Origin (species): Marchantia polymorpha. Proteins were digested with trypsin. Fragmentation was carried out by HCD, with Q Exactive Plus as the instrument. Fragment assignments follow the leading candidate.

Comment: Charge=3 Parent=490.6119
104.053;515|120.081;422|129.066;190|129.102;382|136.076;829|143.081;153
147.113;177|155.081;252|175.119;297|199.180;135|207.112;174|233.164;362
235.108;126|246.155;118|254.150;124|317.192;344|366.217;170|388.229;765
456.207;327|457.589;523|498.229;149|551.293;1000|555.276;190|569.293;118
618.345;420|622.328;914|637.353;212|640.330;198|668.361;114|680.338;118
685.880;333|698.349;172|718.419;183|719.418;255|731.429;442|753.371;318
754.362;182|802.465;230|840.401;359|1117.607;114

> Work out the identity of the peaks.
147.113: y(1) | 618.345: y(5) | 731.429: y(6) | 366.217: y(6)(2+) | 802.465: y(7) | 1117.607: y(10) | 637.353: y(12)(2+) | 685.880: y(13)(2+) | 457.589: y(13)(3+) | 254.150: b(3) | 555.276: b(6) | 668.361: b(7) | 129.102: y(1)-18 | 456.207: int. PGVSD | 569.293: int. PGVSDL

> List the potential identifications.
- VPGVSDLALEDKVK (0.99)